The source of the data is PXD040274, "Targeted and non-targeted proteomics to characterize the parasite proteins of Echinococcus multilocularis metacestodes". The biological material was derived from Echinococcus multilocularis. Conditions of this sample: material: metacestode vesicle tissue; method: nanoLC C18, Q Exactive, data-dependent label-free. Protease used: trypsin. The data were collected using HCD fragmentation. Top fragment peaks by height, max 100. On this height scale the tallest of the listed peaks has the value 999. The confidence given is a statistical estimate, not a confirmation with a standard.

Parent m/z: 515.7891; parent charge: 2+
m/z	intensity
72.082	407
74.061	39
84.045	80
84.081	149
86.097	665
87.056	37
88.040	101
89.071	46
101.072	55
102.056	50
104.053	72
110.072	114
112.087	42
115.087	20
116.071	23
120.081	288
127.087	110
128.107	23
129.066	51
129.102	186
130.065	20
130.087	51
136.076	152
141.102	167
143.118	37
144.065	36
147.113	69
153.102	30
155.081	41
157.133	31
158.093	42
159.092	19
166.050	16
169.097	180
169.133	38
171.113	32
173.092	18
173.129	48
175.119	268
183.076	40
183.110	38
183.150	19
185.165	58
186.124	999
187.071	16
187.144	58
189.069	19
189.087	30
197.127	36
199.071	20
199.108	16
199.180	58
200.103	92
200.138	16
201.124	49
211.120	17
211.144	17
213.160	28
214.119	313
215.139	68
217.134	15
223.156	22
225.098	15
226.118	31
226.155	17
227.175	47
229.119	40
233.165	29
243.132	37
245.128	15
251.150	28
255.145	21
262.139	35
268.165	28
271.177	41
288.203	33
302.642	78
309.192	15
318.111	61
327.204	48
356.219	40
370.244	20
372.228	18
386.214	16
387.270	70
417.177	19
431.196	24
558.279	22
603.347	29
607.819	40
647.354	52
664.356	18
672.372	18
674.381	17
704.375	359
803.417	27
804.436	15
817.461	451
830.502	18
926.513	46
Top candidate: NVLGMEVLR - 99%
Chemical formula: C44H79N13O13S
Error: -0.4 ppm
Intensity explained: 57%
Bonds covered: 6 of 8
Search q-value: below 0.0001
Source protein: Glyoxalase domain containing 4 (EmuJ_000894300, A0A068Y934)
Protein positions: 24-32
Neutral mass: 1029.564 Da
Residues whose order the peaks leave open: N1-V2, M5-E6
Peaks accounted for:
| m/z | ion |
|---|---|
| 72.082 | V immonium |
| 84.045 | E-H2O immonium |
| 86.097 | L/I immonium |
| 87.056 | a1 |
| 102.056 | E immonium |
| 104.053 | M immonium |
| 112.087 | R-NH3 immonium |
| 143.118 | internal LG-CO |
| 158.093 | y1-NH3 |
| 171.113 | internal LG |
| 175.119 | y1 |
| 185.165 | internal VL-CO |
| 186.124 | a2 |
| 189.069 | internal GM |
| 201.124 | internal EV-CO |
| 213.160 | internal VL |
| 214.119 | b2 |
| 229.119 | internal EV |
| 271.177 | y2-NH3 |
| 288.203 | y2 |
| 309.192 | b3-H2O |
| 318.111 | internal GME |
| 327.204 | b3 |
| 370.244 | y3-NH3 |
| 387.270 | y3 |
| 417.177 | internal GMEV |
| 431.196 | internal LGME |
| 647.354 | y5 |
| 704.375 | y6 |
| 817.461 | y7 |